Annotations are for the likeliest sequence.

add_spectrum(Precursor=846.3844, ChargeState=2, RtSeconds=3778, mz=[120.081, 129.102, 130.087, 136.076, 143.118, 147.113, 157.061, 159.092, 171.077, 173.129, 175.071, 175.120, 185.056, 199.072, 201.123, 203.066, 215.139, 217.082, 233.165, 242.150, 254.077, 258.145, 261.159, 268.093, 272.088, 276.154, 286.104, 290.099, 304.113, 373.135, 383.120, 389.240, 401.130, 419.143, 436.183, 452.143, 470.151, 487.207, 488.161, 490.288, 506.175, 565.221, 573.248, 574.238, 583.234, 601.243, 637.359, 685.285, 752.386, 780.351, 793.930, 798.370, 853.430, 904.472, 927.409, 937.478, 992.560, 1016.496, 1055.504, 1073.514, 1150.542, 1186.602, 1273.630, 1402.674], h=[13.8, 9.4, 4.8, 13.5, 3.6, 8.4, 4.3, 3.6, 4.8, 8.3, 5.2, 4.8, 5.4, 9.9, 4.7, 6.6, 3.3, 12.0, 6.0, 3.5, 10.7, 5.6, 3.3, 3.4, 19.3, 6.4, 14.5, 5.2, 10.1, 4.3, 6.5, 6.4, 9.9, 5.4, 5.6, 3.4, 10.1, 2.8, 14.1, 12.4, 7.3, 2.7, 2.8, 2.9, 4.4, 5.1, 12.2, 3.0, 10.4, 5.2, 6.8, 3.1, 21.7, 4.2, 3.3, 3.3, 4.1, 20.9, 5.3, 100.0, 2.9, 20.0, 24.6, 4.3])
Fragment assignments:
120.081,imm. F
129.102,y1-H2O+
130.087,y1-NH3+
136.076,imm. Y
147.113,y1+
173.129,SI-CO internal
175.071,a2+
185.056,b2-H2O+
199.072,SE-H2O internal
201.123,SI internal
203.066,b2+
215.139,TL internal
217.082,SE internal
258.145,y2-H2O+
272.088,b3-H2O+
276.154,y2+
286.104,SSE-H2O internal
290.099,b3+
304.113,SSE internal
389.240,y3+
401.130,b4-H2O+
419.143,b4+
488.161,b5-H2O+
490.288,y4+
506.175,b5+
601.243,b6-H2O+
637.359,y5+
752.386,y6+
780.351,y14-NH3++
853.430,y7+
1016.496,y8+
1055.504,y9-H2O+
1073.514,y9+
1186.602,y10+
1273.630,y11+
1402.674,y12+
Matches:
1) DSSESIGYTN[+0.9840]FTLEK (99%)
Modifications: deamidation on N10 | Source protein: Collagen alpha-2(VI) chain (COL6A2, P12110) | Organism: Homo sapiens | Measured neutral mass: 1690.754 Da

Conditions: Sample origin: Homo sapiens. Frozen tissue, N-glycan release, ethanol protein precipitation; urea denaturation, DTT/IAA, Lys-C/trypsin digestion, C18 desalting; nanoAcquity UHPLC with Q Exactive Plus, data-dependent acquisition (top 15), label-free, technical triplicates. Conditions of this sample: material: lung tissue; clinical group: adjacent non-malignant lung tissue; method: nanoLC-MS/MS, Q Exactive Plus, data-dependent, label-free. Tandem mass spectra were obtained by HCD.